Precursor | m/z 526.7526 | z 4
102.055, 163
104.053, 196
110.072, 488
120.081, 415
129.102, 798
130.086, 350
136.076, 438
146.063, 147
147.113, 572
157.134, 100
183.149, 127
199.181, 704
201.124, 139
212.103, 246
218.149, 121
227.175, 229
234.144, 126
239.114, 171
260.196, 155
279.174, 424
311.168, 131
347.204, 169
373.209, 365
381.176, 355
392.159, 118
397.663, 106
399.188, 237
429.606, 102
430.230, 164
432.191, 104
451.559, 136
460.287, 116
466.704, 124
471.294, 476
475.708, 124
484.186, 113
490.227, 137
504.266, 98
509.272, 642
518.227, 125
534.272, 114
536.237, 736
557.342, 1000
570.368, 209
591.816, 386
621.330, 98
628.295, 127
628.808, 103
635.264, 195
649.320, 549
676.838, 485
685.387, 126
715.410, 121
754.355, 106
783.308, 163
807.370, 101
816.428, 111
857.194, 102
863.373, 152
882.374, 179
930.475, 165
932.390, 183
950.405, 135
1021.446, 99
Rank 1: KYEDICPSTHNMDVPNIK (prob. 0.99)
PTMs: none
Monoisotopic mass: 2102.9765 Da
Error: +2.3 ppm
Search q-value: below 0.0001
Precursor neutral mass: 2102.981 Da
Order not shown by the fragments: K1-D4, P7-T9, P15-N16
Fragment matches: y1 (147.113) | y2 (260.196) | y4 (471.294) | y5 (570.368) | y6 (685.387) | y7 (816.428) | y8 (930.475) | y9++ (534.272) | y12++ (676.838) | y12+++ (451.559) | b4 (536.237) | b5 (649.320) | y1-H2O (129.102) | y1-NH3 (130.086) | b4-H2O (518.227) | a5 (621.330) | Imm-E (102.055) | Imm-M (104.053) | Imm-H (110.072) | Imm-Y (136.076)

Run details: The specimen is from Mus musculus. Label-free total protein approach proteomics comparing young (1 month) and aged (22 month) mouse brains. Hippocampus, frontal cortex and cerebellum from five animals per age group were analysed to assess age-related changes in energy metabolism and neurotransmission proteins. Sample details: strain: C57BL/10J; extract: SDS lysate, MED FASP LysC and trypsin digest. Protease: trypsin. Fragment spectra were generated by HCD and measured on Q Exactive HF.